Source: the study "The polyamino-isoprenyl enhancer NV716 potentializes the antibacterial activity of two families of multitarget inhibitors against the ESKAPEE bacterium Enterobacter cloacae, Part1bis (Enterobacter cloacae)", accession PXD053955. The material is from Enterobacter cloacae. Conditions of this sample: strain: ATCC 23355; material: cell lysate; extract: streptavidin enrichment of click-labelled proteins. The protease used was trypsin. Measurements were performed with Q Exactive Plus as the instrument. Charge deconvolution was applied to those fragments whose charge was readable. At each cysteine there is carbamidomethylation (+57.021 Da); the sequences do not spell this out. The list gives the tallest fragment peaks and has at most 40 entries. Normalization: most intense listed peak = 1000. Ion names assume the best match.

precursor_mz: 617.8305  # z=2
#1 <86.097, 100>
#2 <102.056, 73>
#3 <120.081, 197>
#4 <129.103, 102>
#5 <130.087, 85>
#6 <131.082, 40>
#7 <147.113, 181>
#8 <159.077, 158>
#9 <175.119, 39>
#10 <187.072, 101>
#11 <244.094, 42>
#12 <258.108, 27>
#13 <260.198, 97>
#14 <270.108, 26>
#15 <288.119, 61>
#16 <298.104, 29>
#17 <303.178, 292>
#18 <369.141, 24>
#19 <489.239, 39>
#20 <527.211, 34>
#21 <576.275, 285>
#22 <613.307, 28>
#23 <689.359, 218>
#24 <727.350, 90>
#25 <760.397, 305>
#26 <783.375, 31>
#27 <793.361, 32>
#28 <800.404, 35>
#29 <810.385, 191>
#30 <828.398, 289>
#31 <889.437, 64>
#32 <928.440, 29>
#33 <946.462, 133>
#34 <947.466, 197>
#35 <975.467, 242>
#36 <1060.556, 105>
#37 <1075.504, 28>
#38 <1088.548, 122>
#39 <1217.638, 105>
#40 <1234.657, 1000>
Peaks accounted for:
precursor 1234.657
b7 828.398
b8 975.467
imm(F) 120.081
a8 947.466
b7-H2O 810.385
y1 147.113
b9 1088.548
a9 1060.556
y1-H2O 129.103
imm(L/I) 86.097
y2 260.198
b6 727.350
y1-NH3 130.087
imm(E) 102.056
a7 800.404
b5 613.307
Matches: {"RVNENNTFLK": 0.99}
PTMs: none
Formula: C53H87N17O17
Calculated monoisotopic mass: 1233.6466 Da
Bonds covered: 5 of 9
Taxon: Enterobacter cloacae
Neutral mass: 1233.646 Da
Order not shown by the fragments: R1-N5